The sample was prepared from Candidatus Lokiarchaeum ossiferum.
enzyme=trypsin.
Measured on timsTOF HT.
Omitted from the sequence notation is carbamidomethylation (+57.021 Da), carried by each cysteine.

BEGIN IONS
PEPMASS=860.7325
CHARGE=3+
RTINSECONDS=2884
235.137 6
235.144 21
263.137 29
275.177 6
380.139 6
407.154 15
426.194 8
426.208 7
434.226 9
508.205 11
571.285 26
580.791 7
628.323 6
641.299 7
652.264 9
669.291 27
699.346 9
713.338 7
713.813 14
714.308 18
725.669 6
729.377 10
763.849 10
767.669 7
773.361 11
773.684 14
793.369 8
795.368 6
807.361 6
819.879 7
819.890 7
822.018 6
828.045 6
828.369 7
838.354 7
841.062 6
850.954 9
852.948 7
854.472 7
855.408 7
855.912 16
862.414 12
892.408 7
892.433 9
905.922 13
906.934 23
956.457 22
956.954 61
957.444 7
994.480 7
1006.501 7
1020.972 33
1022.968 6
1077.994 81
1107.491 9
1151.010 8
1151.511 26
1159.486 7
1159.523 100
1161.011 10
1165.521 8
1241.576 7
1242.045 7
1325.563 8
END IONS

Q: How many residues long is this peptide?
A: 22 residues in total.

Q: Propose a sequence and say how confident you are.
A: VYYNETTALVTSMNMYQHSAEK, probability 0.99

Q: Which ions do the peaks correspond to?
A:
ion	m/z
y4	434.226
y5 +H	571.285
y6 +Q	699.346
y7 +Y	862.414
y9 +NM	1107.491
y11 +SM	1325.563
y12^2 +T	713.813
y14^2 +LV	819.890
y15^2 +A	855.408
y16^2 +T	905.922
y17^2 +T	956.457
y18^2 +E	1020.972
y19^2 +N	1077.994
y20^2 +Y	1159.523
b2 +VY	263.137
b3 +Y	426.208
b5 +NE	669.291
y20-NH3^2	1151.010
b5-NH3	652.264
a2	235.144
a5	641.299
internal YNE	407.154
internal YNET	508.205

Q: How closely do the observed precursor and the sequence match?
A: The deviation from the calculated m/z of 860.7297 is +3.3 ppm.

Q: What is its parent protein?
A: Phospholipase D-like domain-containing protein (NEF87_000212, A0ABY6HNF3), residues 96 to 117.